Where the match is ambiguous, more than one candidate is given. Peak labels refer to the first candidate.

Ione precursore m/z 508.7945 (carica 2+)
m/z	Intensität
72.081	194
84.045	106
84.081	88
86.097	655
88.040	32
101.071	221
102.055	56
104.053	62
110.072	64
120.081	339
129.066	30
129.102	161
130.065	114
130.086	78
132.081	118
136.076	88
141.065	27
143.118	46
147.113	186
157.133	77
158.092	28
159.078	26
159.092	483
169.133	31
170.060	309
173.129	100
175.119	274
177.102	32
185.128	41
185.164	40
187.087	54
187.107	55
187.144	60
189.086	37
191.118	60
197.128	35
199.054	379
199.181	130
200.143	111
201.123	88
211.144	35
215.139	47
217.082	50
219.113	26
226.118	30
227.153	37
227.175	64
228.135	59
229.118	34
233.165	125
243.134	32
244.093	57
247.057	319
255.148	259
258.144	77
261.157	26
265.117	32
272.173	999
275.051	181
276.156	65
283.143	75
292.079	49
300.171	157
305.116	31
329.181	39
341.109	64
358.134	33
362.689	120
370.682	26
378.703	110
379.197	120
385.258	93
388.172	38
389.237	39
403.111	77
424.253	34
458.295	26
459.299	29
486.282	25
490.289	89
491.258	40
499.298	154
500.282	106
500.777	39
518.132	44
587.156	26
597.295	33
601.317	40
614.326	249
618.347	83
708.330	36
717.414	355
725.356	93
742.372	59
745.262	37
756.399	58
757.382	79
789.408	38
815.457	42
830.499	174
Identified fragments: y1 +K 147.113; y2 +E 276.156; y3 +L 389.237; y4 +T 490.289; y5 +Q 618.347; y6 +V 717.414; y7 +L 830.499; b2 +WL 300.171; y1-H2O 129.102; y1-NH3 130.086; y2-H2O 258.144; y5-NH3 601.317; a2 272.173; p-NH3^2+ 500.282; internal-VQT 329.181; V immonium 72.081; E-H2O immonium 84.045; K-NH3 immonium 84.081; L/I immonium 86.097; Q immonium 101.071; E immonium 102.055; W immonium 159.092
Sequences that fit:
- WLVQTLEK, very high, 99%
Mods: none; Monoisotopic mass: 1015.5702 Da; Mass error: +4.1 ppm; Matched intensity: 41%; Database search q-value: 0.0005; Protein: Sphingomyelin phosphodiesterase (PSYICH_LOCUS5719, A0A9P0GCY2); Location: 382-389; Organism: Psylliodes chrysocephalus; Precursor neutral mass: 1015.574 Da; Order not fixed by the main ion series: none

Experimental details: Sample: Psylliodes chrysocephalus. Sample details: material: whole body, adult females (pool of 4). The peptides result from digestion with trypsin. Acquisition details: instrument Q Exactive, fragmentation HCD.